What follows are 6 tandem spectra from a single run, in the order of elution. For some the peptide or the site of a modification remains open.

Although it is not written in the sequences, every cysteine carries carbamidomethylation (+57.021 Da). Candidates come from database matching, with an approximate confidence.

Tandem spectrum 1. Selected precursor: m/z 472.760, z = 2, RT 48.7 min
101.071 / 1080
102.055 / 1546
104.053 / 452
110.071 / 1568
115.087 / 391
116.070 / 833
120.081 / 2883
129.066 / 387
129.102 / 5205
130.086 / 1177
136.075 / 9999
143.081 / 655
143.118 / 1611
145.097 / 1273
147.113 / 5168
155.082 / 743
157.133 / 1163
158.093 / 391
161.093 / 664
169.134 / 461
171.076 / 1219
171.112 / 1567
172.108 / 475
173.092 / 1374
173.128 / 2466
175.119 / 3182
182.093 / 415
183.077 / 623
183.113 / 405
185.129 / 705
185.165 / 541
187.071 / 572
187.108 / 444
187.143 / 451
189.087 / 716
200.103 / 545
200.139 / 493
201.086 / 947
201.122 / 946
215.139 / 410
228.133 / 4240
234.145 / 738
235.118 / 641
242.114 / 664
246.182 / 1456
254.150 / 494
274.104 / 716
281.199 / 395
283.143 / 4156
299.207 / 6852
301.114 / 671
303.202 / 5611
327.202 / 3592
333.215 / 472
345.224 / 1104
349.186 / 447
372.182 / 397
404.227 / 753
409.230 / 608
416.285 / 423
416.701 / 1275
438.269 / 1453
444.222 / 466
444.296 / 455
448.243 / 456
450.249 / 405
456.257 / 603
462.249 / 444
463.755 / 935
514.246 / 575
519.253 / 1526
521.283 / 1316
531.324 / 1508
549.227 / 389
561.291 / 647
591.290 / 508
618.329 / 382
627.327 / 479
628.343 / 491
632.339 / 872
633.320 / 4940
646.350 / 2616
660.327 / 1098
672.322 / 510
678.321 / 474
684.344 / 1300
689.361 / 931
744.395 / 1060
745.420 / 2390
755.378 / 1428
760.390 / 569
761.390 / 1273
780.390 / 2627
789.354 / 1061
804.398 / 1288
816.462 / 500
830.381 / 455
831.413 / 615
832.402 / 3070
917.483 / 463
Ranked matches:
* QALIDSAAR [90%]
Bond coverage: 6 of 8
Assigned peaks: a1 101.071, y1-NH3 158.093, a2 172.108, y1 175.119, b2-H2O 182.093, b2-NH3 183.077, b2 200.103, y4 404.227, prec-H2O^2 463.755, y5 519.253, y6 632.339, y7 745.420, y8 816.462
Another precursor seems to contribute: YFGQDVSK/2 at m/z 472.23, with y1 147.113, y2 234.145, y3 333.215, y4 448.243, y6 633.320, y7 780.390

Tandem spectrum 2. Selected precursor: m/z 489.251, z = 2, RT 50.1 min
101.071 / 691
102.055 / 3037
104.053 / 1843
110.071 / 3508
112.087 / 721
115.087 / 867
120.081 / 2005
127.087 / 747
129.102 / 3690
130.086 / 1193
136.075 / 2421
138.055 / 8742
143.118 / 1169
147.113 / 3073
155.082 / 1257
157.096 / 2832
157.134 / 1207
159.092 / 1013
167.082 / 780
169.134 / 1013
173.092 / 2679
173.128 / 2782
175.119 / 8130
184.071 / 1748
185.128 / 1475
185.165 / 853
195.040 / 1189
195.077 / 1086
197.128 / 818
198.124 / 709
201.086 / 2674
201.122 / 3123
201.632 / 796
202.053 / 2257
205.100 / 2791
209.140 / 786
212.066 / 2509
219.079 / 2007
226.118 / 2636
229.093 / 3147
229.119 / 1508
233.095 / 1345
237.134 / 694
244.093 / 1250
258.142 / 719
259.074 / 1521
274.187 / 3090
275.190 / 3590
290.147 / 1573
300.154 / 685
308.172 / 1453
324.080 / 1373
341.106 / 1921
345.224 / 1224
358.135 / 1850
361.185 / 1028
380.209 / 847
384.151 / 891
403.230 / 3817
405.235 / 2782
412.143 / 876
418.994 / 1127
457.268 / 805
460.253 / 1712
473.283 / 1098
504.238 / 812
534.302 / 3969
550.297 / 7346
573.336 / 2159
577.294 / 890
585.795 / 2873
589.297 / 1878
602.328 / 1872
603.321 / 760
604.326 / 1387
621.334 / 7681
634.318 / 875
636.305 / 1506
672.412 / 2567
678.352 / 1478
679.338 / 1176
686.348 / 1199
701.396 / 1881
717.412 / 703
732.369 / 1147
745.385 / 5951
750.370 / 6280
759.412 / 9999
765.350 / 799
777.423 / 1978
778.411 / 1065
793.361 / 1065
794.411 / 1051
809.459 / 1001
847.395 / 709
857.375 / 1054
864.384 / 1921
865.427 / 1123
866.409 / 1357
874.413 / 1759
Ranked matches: unassigned

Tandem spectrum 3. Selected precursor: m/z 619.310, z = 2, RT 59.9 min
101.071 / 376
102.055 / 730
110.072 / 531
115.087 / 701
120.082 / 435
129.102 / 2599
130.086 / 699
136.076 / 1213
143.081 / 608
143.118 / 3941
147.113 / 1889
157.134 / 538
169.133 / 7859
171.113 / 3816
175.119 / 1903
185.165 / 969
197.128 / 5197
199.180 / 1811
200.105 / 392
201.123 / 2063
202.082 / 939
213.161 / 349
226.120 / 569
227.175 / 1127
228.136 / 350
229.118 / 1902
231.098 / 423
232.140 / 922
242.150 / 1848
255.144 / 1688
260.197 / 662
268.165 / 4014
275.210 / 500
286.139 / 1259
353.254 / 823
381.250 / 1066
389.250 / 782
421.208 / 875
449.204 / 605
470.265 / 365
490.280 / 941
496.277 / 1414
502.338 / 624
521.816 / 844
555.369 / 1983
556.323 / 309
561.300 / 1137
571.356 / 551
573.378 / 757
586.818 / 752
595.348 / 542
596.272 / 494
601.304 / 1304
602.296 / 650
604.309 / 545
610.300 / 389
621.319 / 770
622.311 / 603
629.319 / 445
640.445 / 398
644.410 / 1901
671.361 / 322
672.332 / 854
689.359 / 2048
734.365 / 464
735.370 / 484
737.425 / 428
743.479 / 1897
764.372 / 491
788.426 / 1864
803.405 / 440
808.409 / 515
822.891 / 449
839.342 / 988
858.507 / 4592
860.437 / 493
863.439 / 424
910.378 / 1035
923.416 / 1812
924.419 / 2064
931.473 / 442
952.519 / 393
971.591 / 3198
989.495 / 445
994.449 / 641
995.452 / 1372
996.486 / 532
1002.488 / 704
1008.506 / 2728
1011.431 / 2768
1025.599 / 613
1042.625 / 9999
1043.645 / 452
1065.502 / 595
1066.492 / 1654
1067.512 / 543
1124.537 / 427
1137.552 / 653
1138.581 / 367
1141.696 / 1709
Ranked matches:
* ILTANENFCR [25%]
* IITANENFCR [25%]
Assigned peaks, taking the likeliest candidate: imm E 102.055, imm F 120.082, y1 175.119, a2 199.180, b2 227.175, b4-H2O 381.250, b5-NH3 496.277, y4 596.272, prec-H2O^2 610.300, y6 839.342, y7 910.378, y8 1011.431, y9 1124.537

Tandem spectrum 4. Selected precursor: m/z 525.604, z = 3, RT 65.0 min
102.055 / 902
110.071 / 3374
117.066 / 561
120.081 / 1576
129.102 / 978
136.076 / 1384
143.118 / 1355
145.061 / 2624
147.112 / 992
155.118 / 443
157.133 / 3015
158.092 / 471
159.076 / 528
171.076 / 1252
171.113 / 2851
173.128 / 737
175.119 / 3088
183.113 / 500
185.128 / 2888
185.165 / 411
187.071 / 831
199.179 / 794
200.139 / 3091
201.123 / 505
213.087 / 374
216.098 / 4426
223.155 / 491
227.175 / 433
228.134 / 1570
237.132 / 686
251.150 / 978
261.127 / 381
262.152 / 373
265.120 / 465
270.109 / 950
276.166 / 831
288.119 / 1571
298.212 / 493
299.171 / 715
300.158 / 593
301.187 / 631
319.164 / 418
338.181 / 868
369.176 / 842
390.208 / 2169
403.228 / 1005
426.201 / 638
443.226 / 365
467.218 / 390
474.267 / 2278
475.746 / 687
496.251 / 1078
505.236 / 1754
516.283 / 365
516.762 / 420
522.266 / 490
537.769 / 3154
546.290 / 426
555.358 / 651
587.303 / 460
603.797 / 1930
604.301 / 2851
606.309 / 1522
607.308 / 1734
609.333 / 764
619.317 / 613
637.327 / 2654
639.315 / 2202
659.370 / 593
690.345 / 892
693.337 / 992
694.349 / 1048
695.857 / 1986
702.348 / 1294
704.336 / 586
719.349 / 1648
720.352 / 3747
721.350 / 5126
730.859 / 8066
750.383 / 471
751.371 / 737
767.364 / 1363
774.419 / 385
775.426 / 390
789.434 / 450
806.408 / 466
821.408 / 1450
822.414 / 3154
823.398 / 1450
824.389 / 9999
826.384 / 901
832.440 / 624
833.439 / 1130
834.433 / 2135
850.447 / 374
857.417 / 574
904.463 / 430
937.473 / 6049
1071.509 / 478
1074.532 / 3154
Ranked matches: not identified
A peptide near this m/z would explain some peaks: IGETVHLGYVDQSR/3 at m/z 525.27, with b2 171.113, y1 175.119, y2 262.152, b3 300.158, y3 390.208, y4 505.236, y5 604.301, b6 637.327, y6 767.364, y7 824.389, y8 937.473, y9 1074.532

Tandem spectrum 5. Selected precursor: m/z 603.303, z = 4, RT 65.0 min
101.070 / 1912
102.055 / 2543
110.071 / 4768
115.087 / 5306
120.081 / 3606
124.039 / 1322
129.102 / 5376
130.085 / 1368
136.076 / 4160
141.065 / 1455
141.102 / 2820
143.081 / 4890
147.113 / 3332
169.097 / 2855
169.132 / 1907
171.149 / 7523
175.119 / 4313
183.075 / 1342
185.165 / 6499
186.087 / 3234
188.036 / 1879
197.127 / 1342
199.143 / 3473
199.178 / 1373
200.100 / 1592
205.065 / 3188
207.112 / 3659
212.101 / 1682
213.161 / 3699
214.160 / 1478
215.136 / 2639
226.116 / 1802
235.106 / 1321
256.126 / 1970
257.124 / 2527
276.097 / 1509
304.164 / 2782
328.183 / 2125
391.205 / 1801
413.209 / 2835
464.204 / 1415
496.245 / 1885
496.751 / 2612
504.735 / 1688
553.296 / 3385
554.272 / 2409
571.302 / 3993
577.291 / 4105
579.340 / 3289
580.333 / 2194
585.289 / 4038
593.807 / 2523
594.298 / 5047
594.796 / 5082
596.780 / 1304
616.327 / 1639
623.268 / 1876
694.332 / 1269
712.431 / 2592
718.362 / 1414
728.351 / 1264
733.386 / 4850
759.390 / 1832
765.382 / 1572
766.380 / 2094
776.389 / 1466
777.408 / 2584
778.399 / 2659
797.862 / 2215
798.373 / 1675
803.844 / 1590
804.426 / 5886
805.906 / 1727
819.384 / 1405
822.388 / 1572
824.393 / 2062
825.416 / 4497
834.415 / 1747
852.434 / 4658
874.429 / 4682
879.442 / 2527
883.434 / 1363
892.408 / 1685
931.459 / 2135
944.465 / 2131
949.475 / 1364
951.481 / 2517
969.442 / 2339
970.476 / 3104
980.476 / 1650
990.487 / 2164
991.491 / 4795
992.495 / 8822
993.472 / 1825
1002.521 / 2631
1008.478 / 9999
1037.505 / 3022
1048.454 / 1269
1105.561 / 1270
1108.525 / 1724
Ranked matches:
* GM[Oxidation]IMKRAEAIGLDWGSAM[Oxidation]AELK [60%]
Assigned peaks: imm E 102.055, y1-H2O 129.102, y1-NH3 130.085, b2-CH4SO 141.065, y1 147.113, b2 205.065, y5^2 304.164, y9^2 504.735, b5 577.291, b6 733.386, y7 765.382, b7 804.426, y8 822.388, y9-H2O 990.487, y9 1008.478

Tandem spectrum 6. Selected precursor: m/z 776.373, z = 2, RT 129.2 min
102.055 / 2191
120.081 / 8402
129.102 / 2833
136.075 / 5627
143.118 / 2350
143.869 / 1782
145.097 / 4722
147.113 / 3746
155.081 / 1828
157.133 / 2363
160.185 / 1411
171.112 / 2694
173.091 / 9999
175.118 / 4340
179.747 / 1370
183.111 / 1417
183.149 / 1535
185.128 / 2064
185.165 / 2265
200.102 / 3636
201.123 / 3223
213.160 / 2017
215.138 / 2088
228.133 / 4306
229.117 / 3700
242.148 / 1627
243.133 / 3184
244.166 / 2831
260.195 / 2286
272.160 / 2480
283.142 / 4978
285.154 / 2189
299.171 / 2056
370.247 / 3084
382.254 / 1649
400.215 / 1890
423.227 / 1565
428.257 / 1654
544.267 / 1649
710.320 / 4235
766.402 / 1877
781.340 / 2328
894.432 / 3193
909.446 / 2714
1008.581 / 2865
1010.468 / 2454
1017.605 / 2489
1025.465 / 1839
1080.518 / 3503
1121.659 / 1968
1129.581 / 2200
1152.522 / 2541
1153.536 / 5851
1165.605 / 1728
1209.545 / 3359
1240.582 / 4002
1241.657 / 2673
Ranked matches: unassigned

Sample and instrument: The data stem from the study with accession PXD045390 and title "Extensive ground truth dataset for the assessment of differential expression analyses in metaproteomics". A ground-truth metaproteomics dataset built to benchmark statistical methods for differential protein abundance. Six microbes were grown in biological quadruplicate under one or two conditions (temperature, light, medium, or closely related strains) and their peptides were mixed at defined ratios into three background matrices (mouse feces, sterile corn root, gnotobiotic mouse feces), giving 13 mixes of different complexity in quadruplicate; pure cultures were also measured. Digestion: trypsin. Spectra from Orbitrap Exploris 480, fragmentation method HCD.